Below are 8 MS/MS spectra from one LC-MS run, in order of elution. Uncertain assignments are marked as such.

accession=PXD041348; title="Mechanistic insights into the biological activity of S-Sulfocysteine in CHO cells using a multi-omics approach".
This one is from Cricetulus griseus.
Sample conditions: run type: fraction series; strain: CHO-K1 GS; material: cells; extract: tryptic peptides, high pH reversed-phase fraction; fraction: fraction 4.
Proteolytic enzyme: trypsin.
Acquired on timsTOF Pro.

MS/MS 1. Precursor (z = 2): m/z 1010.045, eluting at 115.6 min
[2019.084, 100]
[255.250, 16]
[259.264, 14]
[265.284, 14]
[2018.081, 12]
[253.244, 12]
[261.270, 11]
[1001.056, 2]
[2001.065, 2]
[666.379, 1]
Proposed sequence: (+304.21)-VFDGLSNMGSQAGK(+304.21) (prob. 60%); other (prob. 40%)
Observed mass: 2018.075 Da
Peak assignments:
[2019.084, 100] <precursor>
[255.250, 16] <n/a>
[259.264, 14] <n/a>
[265.284, 14] <n/a>
[2018.081, 12] <n/a>
[253.244, 12] <n/a>
[261.270, 11] <n/a>
[1001.056, 2] <precursor-H2O^2>
[2001.065, 2] <n/a>
[666.379, 1] <b3>

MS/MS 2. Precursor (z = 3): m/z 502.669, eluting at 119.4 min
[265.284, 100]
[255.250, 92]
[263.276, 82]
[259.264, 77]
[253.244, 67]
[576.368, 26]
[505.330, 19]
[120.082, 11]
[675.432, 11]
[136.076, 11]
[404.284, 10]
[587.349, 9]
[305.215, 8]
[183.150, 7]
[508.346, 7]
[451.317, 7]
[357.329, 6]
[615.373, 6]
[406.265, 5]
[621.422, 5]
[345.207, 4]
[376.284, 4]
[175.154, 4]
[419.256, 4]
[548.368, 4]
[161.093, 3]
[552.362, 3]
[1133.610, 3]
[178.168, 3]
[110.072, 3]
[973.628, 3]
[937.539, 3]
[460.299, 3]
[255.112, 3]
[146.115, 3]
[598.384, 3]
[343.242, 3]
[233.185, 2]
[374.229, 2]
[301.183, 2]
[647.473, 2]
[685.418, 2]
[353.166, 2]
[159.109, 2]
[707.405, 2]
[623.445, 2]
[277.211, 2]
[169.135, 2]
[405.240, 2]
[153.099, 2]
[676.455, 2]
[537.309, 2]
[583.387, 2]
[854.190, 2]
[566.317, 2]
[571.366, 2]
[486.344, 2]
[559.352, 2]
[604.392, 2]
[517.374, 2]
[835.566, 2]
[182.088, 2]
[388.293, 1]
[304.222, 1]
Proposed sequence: (+304.21)-SLAVPIVAK(+304.21) (prob. 90%)
Modifications: a TMTpro tag on the N-terminus and a TMTpro tag on K9
Monoisotopic mass: 1504.9838 Da
Observed mass: 1504.985 Da
Residues the ladder does not order: S1-L2, P5-I6, V7-A8
Peak assignments:
[265.284, 100] <n/a>
[255.250, 92] <n/a>
[263.276, 82] <n/a>
[259.264, 77] <n/a>
[253.244, 67] <n/a>
[576.368, 26] <b3>
[505.330, 19] <b2>
[120.082, 11] <n/a>
[675.432, 11] <b4>
[136.076, 11] <n/a>
[404.284, 10] <n/a>
[587.349, 9] <n/a>
[305.215, 8] <cleaved tag>
[183.150, 7] <n/a>
[508.346, 7] <n/a>
[451.317, 7] <y1>
[357.329, 6] <n/a>
[615.373, 6] <n/a>
[406.265, 5] <n/a>
[621.422, 5] <y3>
[345.207, 4] <n/a>
[376.284, 4] <n/a>
[175.154, 4] <n/a>
[419.256, 4] <n/a>
[548.368, 4] <a3>
[161.093, 3] <n/a>
[552.362, 3] <n/a>
[1133.610, 3] <n/a>
[178.168, 3] <n/a>
[110.072, 3] <n/a>
[973.628, 3] <n/a>
[937.539, 3] <n/a>
[460.299, 3] <n/a>
[255.112, 3] <n/a>
[146.115, 3] <n/a>
[598.384, 3] <n/a>
[343.242, 3] <n/a>
[233.185, 2] <n/a>
[374.229, 2] <n/a>
[301.183, 2] <n/a>
[647.473, 2] <n/a>
[685.418, 2] <n/a>
[353.166, 2] <n/a>
[159.109, 2] <n/a>
[707.405, 2] <n/a>
[623.445, 2] <n/a>
[277.211, 2] <n/a>
[169.135, 2] <n/a>
[405.240, 2] <n/a>
[153.099, 2] <n/a>
[676.455, 2] <n/a>
[537.309, 2] <n/a>
[583.387, 2] <n/a>
[854.190, 2] <n/a>
[566.317, 2] <n/a>
[571.366, 2] <n/a>
[486.344, 2] <n/a>
[559.352, 2] <n/a>
[604.392, 2] <y3-NH3>
[517.374, 2] <n/a>
[835.566, 2] <n/a>
[182.088, 2] <n/a>
[388.293, 1] <n/a>
[304.222, 1] <n/a>

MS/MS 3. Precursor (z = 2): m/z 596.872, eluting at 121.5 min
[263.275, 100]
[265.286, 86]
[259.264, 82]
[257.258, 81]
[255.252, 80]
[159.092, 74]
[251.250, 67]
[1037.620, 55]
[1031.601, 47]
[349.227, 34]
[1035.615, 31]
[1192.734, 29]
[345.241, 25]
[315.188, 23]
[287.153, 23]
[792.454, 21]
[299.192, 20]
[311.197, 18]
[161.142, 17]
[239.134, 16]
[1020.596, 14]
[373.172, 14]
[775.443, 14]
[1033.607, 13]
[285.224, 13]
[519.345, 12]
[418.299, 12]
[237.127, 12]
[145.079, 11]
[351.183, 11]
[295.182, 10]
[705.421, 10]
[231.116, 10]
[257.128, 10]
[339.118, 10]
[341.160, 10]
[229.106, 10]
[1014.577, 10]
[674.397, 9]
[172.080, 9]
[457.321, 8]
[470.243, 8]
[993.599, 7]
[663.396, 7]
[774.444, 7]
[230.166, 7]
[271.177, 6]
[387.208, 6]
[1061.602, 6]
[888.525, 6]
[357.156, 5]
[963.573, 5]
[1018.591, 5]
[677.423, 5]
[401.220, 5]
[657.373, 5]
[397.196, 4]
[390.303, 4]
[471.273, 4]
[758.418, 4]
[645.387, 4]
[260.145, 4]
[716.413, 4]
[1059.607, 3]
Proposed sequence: (+304.21)-ITWSIIR (prob. 90%)
Modifications: a TMTpro tag on the N-terminus
Monoisotopic mass: 1191.7300 Da
Observed mass: 1191.729 Da
Residues the ladder does not order: I5-R7
Peak assignments:
[263.275, 100] <n/a>
[265.286, 86] <n/a>
[259.264, 82] <n/a>
[257.258, 81] <n/a>
[255.252, 80] <n/a>
[159.092, 74] <imm W>
[251.250, 67] <n/a>
[1037.620, 55] <n/a>
[1031.601, 47] <n/a>
[349.227, 34] <n/a>
[1035.615, 31] <n/a>
[1192.734, 29] <precursor>
[345.241, 25] <n/a>
[315.188, 23] <n/a>
[287.153, 23] <n/a>
[792.454, 21] <b4>
[299.192, 20] <n/a>
[311.197, 18] <n/a>
[161.142, 17] <n/a>
[239.134, 16] <n/a>
[1020.596, 14] <n/a>
[373.172, 14] <n/a>
[775.443, 14] <y6>
[1033.607, 13] <n/a>
[285.224, 13] <n/a>
[519.345, 12] <b2>
[418.299, 12] <b1>
[237.127, 12] <n/a>
[145.079, 11] <n/a>
[351.183, 11] <n/a>
[295.182, 10] <n/a>
[705.421, 10] <b3>
[231.116, 10] <n/a>
[257.128, 10] <n/a>
[339.118, 10] <n/a>
[341.160, 10] <n/a>
[229.106, 10] <n/a>
[1014.577, 10] <n/a>
[674.397, 9] <y5>
[172.080, 9] <n/a>
[457.321, 8] <n/a>
[470.243, 8] <n/a>
[993.599, 7] <n/a>
[663.396, 7] <n/a>
[774.444, 7] <b4-H2O>
[230.166, 7] <n/a>
[271.177, 6] <y2-NH3>
[387.208, 6] <n/a>
[1061.602, 6] <n/a>
[888.525, 6] <n/a>
[357.156, 5] <n/a>
[963.573, 5] <n/a>
[1018.591, 5] <n/a>
[677.423, 5] <a3>
[401.220, 5] <n/a>
[657.373, 5] <y5-NH3>
[397.196, 4] <n/a>
[390.303, 4] <a1>
[471.273, 4] <n/a>
[758.418, 4] <y6-NH3>
[645.387, 4] <n/a>
[260.145, 4] <n/a>
[716.413, 4] <n/a>
[1059.607, 3] <n/a>

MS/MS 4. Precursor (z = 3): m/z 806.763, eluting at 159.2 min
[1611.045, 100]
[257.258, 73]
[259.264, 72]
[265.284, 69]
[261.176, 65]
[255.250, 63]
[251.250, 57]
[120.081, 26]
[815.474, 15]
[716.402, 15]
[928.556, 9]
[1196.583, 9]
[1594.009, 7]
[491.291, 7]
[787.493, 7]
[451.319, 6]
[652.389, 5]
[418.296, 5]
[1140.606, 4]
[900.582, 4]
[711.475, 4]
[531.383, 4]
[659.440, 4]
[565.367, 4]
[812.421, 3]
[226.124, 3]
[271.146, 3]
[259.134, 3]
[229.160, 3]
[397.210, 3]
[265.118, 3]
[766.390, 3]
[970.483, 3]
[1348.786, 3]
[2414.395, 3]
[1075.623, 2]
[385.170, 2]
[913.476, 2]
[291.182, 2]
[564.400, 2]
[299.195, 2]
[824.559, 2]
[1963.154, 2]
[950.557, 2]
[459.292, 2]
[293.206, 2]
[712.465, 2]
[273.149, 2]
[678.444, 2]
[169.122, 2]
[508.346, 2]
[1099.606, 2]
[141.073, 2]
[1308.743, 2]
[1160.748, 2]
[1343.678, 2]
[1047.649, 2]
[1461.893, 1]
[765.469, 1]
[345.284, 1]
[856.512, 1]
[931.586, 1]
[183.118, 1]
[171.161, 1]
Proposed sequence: (+304.21)-WPQVLFFPEGTC(+57.02)SNK(+304.21) (prob. 90%)
Modifications: a TMTpro tag on the N-terminus, carbamidomethylation on C12 and a TMTpro tag on K15
Monoisotopic mass: 2417.2699 Da
Observed mass: 2417.267 Da
Residues the ladder does not order: P2-Q3, P8-E9
Peak assignments:
[1611.045, 100] <n/a>
[257.258, 73] <n/a>
[259.264, 72] <n/a>
[265.284, 69] <n/a>
[261.176, 65] <n/a>
[255.250, 63] <n/a>
[251.250, 57] <n/a>
[120.081, 26] <imm F>
[815.474, 15] <b4>
[716.402, 15] <b3>
[928.556, 9] <b5>
[1196.583, 9] <y8>
[1594.009, 7] <n/a>
[491.291, 7] <b1>
[787.493, 7] <n/a>
[451.319, 6] <y1>
[652.389, 5] <y3>
[418.296, 5] <n/a>
[1140.606, 4] <n/a>
[900.582, 4] <n/a>
[711.475, 4] <n/a>
[531.383, 4] <n/a>
[659.440, 4] <n/a>
[565.367, 4] <y2>
[812.421, 3] <y4>
[226.124, 3] <n/a>
[271.146, 3] <n/a>
[259.134, 3] <n/a>
[229.160, 3] <n/a>
[397.210, 3] <n/a>
[265.118, 3] <n/a>
[766.390, 3] <n/a>
[970.483, 3] <y6>
[1348.786, 3] <n/a>
[2414.395, 3] <n/a>
[1075.623, 2] <b6>
[385.170, 2] <n/a>
[913.476, 2] <y5>
[291.182, 2] <n/a>
[564.400, 2] <n/a>
[299.195, 2] <n/a>
[824.559, 2] <n/a>
[1963.154, 2] <n/a>
[950.557, 2] <n/a>
[459.292, 2] <n/a>
[293.206, 2] <n/a>
[712.465, 2] <n/a>
[273.149, 2] <n/a>
[678.444, 2] <n/a>
[169.122, 2] <n/a>
[508.346, 2] <n/a>
[1099.606, 2] <n/a>
[141.073, 2] <n/a>
[1308.743, 2] <n/a>
[1160.748, 2] <n/a>
[1343.678, 2] <y9>
[1047.649, 2] <n/a>
[1461.893, 1] <n/a>
[765.469, 1] <n/a>
[345.284, 1] <n/a>
[856.512, 1] <n/a>
[931.586, 1] <n/a>
[183.118, 1] <n/a>
[171.161, 1] <n/a>
Likely co-fragmented peptide: (+304.21)-LLQQLFLK(+304.21) [z=2] - b2 531.383; y2 564.400; b3 659.440; y3 711.475; b4 787.493; y4 824.559; b5 900.582; b6 1047.649

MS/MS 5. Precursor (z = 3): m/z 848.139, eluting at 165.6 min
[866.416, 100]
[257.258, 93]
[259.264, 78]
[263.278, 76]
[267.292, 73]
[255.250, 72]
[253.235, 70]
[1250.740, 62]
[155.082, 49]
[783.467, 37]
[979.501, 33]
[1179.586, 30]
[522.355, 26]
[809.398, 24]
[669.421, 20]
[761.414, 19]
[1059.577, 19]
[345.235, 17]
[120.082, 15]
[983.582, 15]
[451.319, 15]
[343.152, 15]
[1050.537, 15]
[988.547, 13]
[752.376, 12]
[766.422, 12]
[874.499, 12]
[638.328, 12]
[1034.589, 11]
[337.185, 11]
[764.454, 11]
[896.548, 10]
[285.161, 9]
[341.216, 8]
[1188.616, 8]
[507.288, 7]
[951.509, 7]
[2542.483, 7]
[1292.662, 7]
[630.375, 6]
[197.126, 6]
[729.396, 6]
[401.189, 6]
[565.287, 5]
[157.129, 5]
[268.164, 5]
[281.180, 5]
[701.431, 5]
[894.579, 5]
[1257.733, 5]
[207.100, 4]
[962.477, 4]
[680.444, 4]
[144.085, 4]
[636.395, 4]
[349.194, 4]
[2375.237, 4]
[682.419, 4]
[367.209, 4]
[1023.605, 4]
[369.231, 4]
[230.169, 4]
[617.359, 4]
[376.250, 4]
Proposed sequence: (+304.21)-AMMNGGLAEIPGLSINFAK(+304.21) (prob. 99%)
Modifications: a TMTpro tag on the N-terminus and a TMTpro tag on K19
Monoisotopic mass: 2541.3944 Da
Observed mass: 2541.395 Da
Residues the ladder does not order: P11-L13
Peak assignments:
[866.416, 100] <b6>
[257.258, 93] <n/a>
[259.264, 78] <n/a>
[263.278, 76] <n/a>
[267.292, 73] <n/a>
[255.250, 72] <n/a>
[253.235, 70] <n/a>
[1250.740, 62] <y9>
[155.082, 49] <n/a>
[783.467, 37] <y4>
[979.501, 33] <b7>
[1179.586, 30] <b9>
[522.355, 26] <y2>
[809.398, 24] <b5>
[669.421, 20] <y3>
[761.414, 19] <n/a>
[1059.577, 19] <n/a>
[345.235, 17] <n/a>
[120.082, 15] <imm F>
[983.582, 15] <y6>
[451.319, 15] <y1>
[343.152, 15] <n/a>
[1050.537, 15] <b8>
[988.547, 13] <n/a>
[752.376, 12] <b4>
[766.422, 12] <n/a>
[874.499, 12] <n/a>
[638.328, 12] <b3>
[1034.589, 11] <n/a>
[337.185, 11] <n/a>
[764.454, 11] <n/a>
[896.548, 10] <y5>
[285.161, 9] <n/a>
[341.216, 8] <n/a>
[1188.616, 8] <n/a>
[507.288, 7] <b2>
[951.509, 7] <a7>
[2542.483, 7] <n/a>
[1292.662, 7] <b10>
[630.375, 6] <n/a>
[197.126, 6] <n/a>
[729.396, 6] <n/a>
[401.189, 6] <n/a>
[565.287, 5] <n/a>
[157.129, 5] <n/a>
[268.164, 5] <internal IPG>
[281.180, 5] <n/a>
[701.431, 5] <n/a>
[894.579, 5] <n/a>
[1257.733, 5] <n/a>
[207.100, 4] <n/a>
[962.477, 4] <b7-NH3>
[680.444, 4] <n/a>
[144.085, 4] <n/a>
[636.395, 4] <n/a>
[349.194, 4] <n/a>
[2375.237, 4] <n/a>
[682.419, 4] <y10^2>
[367.209, 4] <n/a>
[1023.605, 4] <n/a>
[369.231, 4] <n/a>
[230.169, 4] <n/a>
[617.359, 4] <y9-NH3^2>
[376.250, 4] <b1>

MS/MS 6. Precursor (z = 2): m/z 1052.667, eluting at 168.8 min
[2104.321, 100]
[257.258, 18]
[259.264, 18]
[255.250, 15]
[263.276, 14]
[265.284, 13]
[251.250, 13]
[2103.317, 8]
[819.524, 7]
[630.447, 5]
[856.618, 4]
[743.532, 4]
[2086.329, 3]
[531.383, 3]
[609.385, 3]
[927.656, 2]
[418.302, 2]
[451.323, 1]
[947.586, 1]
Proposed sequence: (+304.21)-LLVLLATEQPLSAK(+304.21) (prob. 90%)
Modifications: a TMTpro tag on the N-terminus and a TMTpro tag on K14
Monoisotopic mass: 2103.3164 Da
Observed mass: 2103.319 Da
Residues the ladder does not order: T7-E8, P10-L11, S12-A13
Peak assignments:
[2104.321, 100] <precursor>
[257.258, 18] <n/a>
[259.264, 18] <n/a>
[255.250, 15] <n/a>
[263.276, 14] <n/a>
[265.284, 13] <n/a>
[251.250, 13] <n/a>
[2103.317, 8] <n/a>
[819.524, 7] <y5>
[630.447, 5] <b3>
[856.618, 4] <b5>
[743.532, 4] <b4>
[2086.329, 3] <n/a>
[531.383, 3] <b2>
[609.385, 3] <y3>
[927.656, 2] <b6>
[418.302, 2] <b1>
[451.323, 1] <y1>
[947.586, 1] <y6>

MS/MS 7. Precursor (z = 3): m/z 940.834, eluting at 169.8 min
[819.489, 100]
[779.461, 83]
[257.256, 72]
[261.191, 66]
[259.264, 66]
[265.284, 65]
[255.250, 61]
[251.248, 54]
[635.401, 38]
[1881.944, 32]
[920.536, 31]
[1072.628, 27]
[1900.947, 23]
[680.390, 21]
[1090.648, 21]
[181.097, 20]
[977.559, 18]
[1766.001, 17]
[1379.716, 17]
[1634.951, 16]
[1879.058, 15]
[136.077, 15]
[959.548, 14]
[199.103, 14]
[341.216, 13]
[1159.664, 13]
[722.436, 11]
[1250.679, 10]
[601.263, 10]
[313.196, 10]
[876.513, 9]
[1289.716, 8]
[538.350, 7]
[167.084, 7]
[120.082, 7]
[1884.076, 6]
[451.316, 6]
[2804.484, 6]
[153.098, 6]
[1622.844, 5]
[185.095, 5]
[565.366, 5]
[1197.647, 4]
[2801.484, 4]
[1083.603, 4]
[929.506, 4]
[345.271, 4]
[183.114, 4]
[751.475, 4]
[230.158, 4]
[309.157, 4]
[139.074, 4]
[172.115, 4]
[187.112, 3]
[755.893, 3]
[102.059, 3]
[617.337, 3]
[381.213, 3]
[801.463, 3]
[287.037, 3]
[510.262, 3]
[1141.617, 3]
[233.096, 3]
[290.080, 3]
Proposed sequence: (+304.21)-FIDVPTLC(+57.02)EMLNYTPSPSK(+304.21) (prob. 99%)
Modifications: a TMTpro tag on the N-terminus, carbamidomethylation on C8 and a TMTpro tag on K19
Monoisotopic mass: 2819.4735 Da
Observed mass: 2819.480 Da
Residues the ladder does not order: F1-I2, M10-L11
Peak assignments:
[819.489, 100] <y5>
[779.461, 83] <b4>
[257.256, 72] <n/a>
[261.191, 66] <n/a>
[259.264, 66] <n/a>
[265.284, 65] <n/a>
[255.250, 61] <n/a>
[251.248, 54] <n/a>
[635.401, 38] <y3>
[1881.944, 32] <n/a>
[920.536, 31] <y6>
[1072.628, 27] <b7-H2O>
[1900.947, 23] <b13>
[680.390, 21] <b3>
[1090.648, 21] <b7>
[181.097, 20] <n/a>
[977.559, 18] <b6>
[1766.001, 17] <n/a>
[1379.716, 17] <b9>
[1634.951, 16] <n/a>
[1879.058, 15] <n/a>
[136.077, 15] <imm Y>
[959.548, 14] <b6-H2O>
[199.103, 14] <n/a>
[341.216, 13] <n/a>
[1159.664, 13] <n/a>
[722.436, 11] <y4>
[1250.679, 10] <b8>
[601.263, 10] <internal PTLC(+57.02)E>
[313.196, 10] <n/a>
[876.513, 9] <b5>
[1289.716, 8] <n/a>
[538.350, 7] <y2>
[167.084, 7] <n/a>
[120.082, 7] <imm F>
[1884.076, 6] <n/a>
[451.316, 6] <y1>
[2804.484, 6] <n/a>
[153.098, 6] <n/a>
[1622.844, 5] <n/a>
[185.095, 5] <n/a>
[565.366, 5] <b2>
[1197.647, 4] <y8>
[2801.484, 4] <n/a>
[1083.603, 4] <y7>
[929.506, 4] <n/a>
[345.271, 4] <n/a>
[183.114, 4] <n/a>
[751.475, 4] <n/a>
[230.158, 4] <n/a>
[309.157, 4] <n/a>
[139.074, 4] <n/a>
[172.115, 4] <n/a>
[187.112, 3] <n/a>
[755.893, 3] <n/a>
[102.059, 3] <n/a>
[617.337, 3] <n/a>
[381.213, 3] <n/a>
[801.463, 3] <n/a>
[287.037, 3] <n/a>
[510.262, 3] <n/a>
[1141.617, 3] <n/a>
[233.096, 3] <n/a>
[290.080, 3] <internal C(+57.02)E>

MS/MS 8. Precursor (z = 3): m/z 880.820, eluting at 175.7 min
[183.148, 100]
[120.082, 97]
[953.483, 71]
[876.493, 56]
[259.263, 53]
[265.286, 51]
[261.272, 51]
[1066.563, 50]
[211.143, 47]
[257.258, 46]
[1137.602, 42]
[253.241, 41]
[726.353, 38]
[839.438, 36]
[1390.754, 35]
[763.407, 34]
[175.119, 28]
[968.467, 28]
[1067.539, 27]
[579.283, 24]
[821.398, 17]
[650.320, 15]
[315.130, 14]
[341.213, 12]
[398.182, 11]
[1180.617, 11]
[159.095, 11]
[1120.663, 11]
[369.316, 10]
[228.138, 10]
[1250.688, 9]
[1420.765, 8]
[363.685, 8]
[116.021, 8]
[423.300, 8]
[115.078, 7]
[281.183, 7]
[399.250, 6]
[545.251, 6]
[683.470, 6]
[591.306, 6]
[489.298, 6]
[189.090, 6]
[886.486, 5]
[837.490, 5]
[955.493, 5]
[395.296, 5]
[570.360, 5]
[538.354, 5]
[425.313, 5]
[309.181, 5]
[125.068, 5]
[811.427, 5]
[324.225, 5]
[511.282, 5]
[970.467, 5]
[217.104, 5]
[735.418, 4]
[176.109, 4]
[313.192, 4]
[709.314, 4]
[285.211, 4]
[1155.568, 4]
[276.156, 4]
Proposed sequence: (+304.21)-NC(+57.02)FLNLAIPIIVFTETSEVR (prob. 99%)
Modifications: a TMTpro tag on the N-terminus and carbamidomethylation on C2
Monoisotopic mass: 2639.4318 Da
Observed mass: 2639.438 Da
Residues the ladder does not order: N1-C2, P9-I10, T14-E15, T16-V19
Peak assignments:
[183.148, 100] <internal IP-CO>
[120.082, 97] <imm F>
[953.483, 71] <b5>
[876.493, 56] <n/a>
[259.263, 53] <n/a>
[265.286, 51] <n/a>
[261.272, 51] <n/a>
[1066.563, 50] <b6>
[211.143, 47] <internal IP>
[257.258, 46] <n/a>
[1137.602, 42] <b7>
[253.241, 41] <n/a>
[726.353, 38] <b3>
[839.438, 36] <b4>
[1390.754, 35] <y12>
[763.407, 34] <n/a>
[175.119, 28] <y1>
[968.467, 28] <y8>
[1067.539, 27] <y9>
[579.283, 24] <b2>
[821.398, 17] <y7>
[650.320, 15] <n/a>
[315.130, 14] <n/a>
[341.213, 12] <n/a>
[398.182, 11] <n/a>
[1180.617, 11] <y10>
[159.095, 11] <n/a>
[1120.663, 11] <n/a>
[369.316, 10] <n/a>
[228.138, 10] <n/a>
[1250.688, 9] <b8>
[1420.765, 8] <n/a>
[363.685, 8] <n/a>
[116.021, 8] <n/a>
[423.300, 8] <n/a>
[115.078, 7] <n/a>
[281.183, 7] <n/a>
[399.250, 6] <n/a>
[545.251, 6] <n/a>
[683.470, 6] <n/a>
[591.306, 6] <y5>
[489.298, 6] <n/a>
[189.090, 6] <n/a>
[886.486, 5] <n/a>
[837.490, 5] <n/a>
[955.493, 5] <n/a>
[395.296, 5] <n/a>
[570.360, 5] <internal PIIVF>
[538.354, 5] <n/a>
[425.313, 5] <n/a>
[309.181, 5] <n/a>
[125.068, 5] <n/a>
[811.427, 5] <n/a>
[324.225, 5] <internal IPI>
[511.282, 5] <n/a>
[970.467, 5] <n/a>
[217.104, 5] <n/a>
[735.418, 4] <n/a>
[176.109, 4] <n/a>
[313.192, 4] <n/a>
[709.314, 4] <n/a>
[285.211, 4] <n/a>
[1155.568, 4] <n/a>
[276.156, 4] <n/a>